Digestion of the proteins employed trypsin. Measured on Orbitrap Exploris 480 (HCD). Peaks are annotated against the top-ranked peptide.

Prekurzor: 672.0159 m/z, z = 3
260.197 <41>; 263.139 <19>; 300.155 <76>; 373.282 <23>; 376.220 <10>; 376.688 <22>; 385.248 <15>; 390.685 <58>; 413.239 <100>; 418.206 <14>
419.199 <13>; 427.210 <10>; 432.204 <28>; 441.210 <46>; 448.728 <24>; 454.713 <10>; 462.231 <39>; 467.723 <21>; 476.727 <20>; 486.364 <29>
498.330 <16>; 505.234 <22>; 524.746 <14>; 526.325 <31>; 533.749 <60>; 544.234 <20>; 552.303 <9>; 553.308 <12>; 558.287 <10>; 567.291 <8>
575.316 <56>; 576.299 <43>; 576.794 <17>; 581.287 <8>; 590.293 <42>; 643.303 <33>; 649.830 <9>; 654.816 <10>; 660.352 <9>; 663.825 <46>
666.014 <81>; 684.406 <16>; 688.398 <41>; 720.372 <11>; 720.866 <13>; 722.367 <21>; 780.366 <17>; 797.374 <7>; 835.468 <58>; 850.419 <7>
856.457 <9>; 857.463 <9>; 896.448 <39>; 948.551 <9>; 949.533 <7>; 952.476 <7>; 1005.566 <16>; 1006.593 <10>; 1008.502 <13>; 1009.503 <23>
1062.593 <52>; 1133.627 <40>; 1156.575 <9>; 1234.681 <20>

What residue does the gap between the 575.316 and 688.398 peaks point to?
Delta = 113.082; match: leucine or isoleucine (L/I) (residue mass 113.084).

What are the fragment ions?
462.23: y4 | 575.32: y5 | 688.40: y6 | 835.47: y7 | 948.55: y8 | 1005.57: y9 | 1062.59: y10 | 1133.63: y11 | 1234.68: y12 | 544.23: b4 | 643.30: b5 | 780.37: b6 | 390.69: b6^2+ | 441.21: b7^2+ | 476.73: b8^2+ | 505.23: b9^2+ | 533.75: b10^2+ | 590.29: b11^2+ | 663.83: b12^2+ | 720.37: b13^2+ | 558.29: y5-NH3 | 432.20: b7-H2O^2+ | 467.72: b8-H2O^2+ | 524.75: b10-H2O^2+ | 581.29: b11-H2O^2+ | 654.82: b12-H2O^2+ | 666.01: parent-H2O^3+ | 385.25: internal IIGT

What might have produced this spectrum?
1. EREEVHTAGGLFIIGTER (0.99)

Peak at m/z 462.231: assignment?
Assignment for m/z 462.231: y4, i.e. the last 4 residues (GTER), charge 1+.

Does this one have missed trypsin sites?
1 missed: after R2.